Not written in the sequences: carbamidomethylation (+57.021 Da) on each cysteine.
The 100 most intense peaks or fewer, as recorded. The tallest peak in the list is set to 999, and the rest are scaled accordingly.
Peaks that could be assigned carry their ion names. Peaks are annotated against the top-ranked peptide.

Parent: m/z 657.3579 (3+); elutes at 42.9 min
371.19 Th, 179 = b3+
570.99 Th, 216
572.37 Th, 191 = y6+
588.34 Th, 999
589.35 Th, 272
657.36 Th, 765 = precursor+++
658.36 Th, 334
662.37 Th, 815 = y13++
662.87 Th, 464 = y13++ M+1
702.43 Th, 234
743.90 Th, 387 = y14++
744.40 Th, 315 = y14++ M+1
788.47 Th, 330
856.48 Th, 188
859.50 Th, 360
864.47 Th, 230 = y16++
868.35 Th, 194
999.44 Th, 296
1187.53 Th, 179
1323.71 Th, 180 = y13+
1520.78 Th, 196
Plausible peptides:
1. LEQLYPFASDVLAGLIAK plus a sodium ion in place of a proton (+21.982 Da), site not determined (40%)
2. another sequence or form (60%)

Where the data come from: Material from Myxococcus xanthus was analysed. Recorded for this sample: material: cells; treatment: biotin 100 µM and cephalexin 35 µg/ml; time: 4 h; medium: 1% CTT liquid medium; extract: streptavidin enrichment of biotinylated proteins, on-bead tryptic digest. Proteolytic enzyme: trypsin. Tandem mass spectra were obtained on Orbitrap Exploris 480 by means of HCD fragmentation.